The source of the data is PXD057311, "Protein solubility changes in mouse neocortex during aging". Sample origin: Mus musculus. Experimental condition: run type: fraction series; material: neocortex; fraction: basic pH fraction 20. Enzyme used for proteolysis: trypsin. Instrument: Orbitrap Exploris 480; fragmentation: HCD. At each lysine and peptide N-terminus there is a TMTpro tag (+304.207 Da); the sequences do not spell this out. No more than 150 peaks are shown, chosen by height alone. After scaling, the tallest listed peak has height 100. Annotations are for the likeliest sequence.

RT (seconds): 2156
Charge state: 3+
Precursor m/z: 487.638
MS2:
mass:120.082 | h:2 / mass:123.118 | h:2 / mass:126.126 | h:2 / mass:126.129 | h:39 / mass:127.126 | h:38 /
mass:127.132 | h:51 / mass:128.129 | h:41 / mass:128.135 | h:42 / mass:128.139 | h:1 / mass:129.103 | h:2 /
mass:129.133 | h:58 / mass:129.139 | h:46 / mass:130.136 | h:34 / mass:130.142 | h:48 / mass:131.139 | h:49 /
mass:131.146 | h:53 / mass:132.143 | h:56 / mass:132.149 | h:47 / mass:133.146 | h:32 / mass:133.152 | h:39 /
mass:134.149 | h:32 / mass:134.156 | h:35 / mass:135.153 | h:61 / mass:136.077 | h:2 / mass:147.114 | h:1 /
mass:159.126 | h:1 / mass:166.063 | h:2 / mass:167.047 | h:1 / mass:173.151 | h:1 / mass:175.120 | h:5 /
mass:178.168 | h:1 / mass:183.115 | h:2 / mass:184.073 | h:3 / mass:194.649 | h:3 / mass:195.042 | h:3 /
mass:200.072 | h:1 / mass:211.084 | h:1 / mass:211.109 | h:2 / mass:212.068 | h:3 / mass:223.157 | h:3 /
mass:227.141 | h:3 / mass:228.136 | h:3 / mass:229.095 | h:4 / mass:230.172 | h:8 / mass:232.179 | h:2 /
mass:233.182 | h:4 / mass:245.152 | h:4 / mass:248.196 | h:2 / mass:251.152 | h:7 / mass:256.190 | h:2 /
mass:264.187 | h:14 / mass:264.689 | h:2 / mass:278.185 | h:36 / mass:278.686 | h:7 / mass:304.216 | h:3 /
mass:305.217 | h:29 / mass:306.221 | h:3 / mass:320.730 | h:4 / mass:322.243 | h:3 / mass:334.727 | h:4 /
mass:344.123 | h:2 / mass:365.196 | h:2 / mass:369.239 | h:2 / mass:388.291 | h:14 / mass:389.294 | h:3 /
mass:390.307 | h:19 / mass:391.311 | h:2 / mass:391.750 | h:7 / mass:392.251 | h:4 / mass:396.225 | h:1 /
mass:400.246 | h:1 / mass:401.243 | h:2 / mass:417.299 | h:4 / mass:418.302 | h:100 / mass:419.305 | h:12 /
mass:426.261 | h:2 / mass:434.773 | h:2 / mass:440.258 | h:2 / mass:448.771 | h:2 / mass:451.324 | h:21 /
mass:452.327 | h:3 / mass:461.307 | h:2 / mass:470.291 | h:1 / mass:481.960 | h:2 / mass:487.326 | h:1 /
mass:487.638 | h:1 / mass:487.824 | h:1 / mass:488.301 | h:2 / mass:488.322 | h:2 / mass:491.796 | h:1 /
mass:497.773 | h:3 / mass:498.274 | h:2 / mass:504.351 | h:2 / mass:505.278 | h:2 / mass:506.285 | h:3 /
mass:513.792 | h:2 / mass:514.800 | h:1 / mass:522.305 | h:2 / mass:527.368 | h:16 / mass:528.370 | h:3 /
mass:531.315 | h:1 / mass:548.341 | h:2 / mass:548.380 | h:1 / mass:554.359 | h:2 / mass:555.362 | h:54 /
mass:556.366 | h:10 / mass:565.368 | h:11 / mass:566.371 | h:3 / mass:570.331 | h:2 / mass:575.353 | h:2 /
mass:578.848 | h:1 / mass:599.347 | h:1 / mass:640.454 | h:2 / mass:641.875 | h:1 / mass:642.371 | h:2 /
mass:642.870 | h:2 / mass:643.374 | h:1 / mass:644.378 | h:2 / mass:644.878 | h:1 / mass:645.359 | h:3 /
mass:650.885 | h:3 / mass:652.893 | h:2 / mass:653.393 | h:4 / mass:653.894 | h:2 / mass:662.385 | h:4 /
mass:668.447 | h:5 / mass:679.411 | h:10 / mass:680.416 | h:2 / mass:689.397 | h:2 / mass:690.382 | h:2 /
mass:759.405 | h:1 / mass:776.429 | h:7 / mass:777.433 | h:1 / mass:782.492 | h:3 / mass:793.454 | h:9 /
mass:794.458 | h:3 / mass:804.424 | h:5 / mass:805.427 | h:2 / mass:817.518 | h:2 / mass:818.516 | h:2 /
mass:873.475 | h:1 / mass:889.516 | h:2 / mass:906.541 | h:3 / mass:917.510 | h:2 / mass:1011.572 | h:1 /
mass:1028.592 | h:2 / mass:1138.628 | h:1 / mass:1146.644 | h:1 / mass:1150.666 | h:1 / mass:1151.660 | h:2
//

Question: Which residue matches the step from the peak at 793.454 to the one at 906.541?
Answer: The residue matching the gap of 113.087 is leucine or isoleucine (L/I), residue mass 113.084.

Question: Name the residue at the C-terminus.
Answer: That is lysine (K).

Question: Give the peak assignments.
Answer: 451.324 = y_1 +K | 565.368 = y_2 +N | 679.411 = y_3 +N | 793.454 = y_4 +N | 906.541 = y_5 +L | 522.305 = y_6(2+) +H | 418.302 = b_1 +L | 555.362 = b_2 +H | 278.185 = b_2(2+) | 668.447 = b_3 +L | 334.727 = b_3(2+) | 782.492 = b_4 +N | 391.750 = b_4(2+) | 448.771 = b_5(2+) +N | 548.341 = y_2-NH3 | 662.385 = y_3-NH3 | 776.429 = y_4-NH3 | 889.516 = y_5-NH3 | 513.792 = y_6-NH3(2+) | 440.258 = b_5-NH3(2+) | 390.307 = a_1 | 527.368 = a_2 | 640.454 = a_3 | 481.960 = precursor-NH3(3+) | 487.638 = precursor(3+) | 223.157 = internal-HL-CO | 228.136 = internal-LN | 229.095 = internal-NN | 251.152 = internal-HL | 365.196 = internal-HLN | 305.217 = tag ion | 126.126 = tag reporter | 126.129 = tag reporter | 127.126 = tag reporter | 127.132 = tag reporter | 128.129 = tag reporter | 128.135 = tag reporter | 128.139 = tag reporter | 129.133 = tag reporter | 129.139 = tag reporter | 130.136 = tag reporter | 130.142 = tag reporter | 131.139 = tag reporter | 131.146 = tag reporter | 132.143 = tag reporter | 132.149 = tag reporter | 133.146 = tag reporter | 133.152 = tag reporter | 134.149 = tag reporter | 134.156 = tag reporter | 135.153 = tag reporter | 278.686 = b_2(2+)+i | 306.221 = tag ion+i | 391.311 = a_1+i | 392.251 = b_4(2+)+i | 419.305 = b_1+i | 452.327 = y_1+i | 528.370 = a_2+i | 556.366 = b_2+i | 566.371 = y_2+i | 680.416 = y_3+i | 777.433 = y_4-NH3+i | 794.458 = y_4+i

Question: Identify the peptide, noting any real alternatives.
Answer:
1) LHLNNNK [probable]
2) LHINNNK [outside chance]
I/L variants: identical fragment masses.